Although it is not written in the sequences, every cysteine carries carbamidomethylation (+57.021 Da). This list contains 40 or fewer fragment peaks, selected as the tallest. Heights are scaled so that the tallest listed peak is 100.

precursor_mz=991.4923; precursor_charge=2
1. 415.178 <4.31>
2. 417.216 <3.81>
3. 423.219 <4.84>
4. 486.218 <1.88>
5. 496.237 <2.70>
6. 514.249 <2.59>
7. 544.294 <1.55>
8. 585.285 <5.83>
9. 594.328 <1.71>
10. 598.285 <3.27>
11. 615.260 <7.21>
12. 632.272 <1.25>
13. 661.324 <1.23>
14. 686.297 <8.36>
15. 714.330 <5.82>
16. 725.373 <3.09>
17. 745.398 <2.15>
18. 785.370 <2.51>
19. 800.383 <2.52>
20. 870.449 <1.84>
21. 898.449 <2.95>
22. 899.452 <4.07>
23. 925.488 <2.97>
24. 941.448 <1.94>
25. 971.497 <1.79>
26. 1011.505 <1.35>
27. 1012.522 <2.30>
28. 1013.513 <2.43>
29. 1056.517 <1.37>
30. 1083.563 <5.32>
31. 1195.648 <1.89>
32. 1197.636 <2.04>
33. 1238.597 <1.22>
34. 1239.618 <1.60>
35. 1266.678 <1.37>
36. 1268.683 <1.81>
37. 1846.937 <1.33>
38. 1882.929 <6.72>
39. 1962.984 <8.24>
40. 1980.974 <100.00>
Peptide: FQTHAEAQAAINTLHSSR
Reliability: 60%
Other possibilities: none found
Precursor neutral mass: 1980.970 Da
Marked peaks:
- b4-H2O, 496.237
- b4, 514.249
- b5, 585.285
- b6, 714.330
- b7, 785.370
- y11, 1197.636
- y12, 1268.683

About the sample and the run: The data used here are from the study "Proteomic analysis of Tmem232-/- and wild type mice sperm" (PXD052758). The biological material was derived from Mus musculus. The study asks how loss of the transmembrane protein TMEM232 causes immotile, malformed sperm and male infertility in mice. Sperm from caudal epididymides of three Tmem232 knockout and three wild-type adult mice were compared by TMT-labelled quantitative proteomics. Conditions of this sample: material: sperm from caudal epididymis; time: 8 weeks old; multiplexed genotypes: Tmem232 knockout and wild type. The protein sample was treated with trypsin for digestion. The spectra were recorded on timsTOF Pro. Note that fragments of known charge are reported as if singly charged.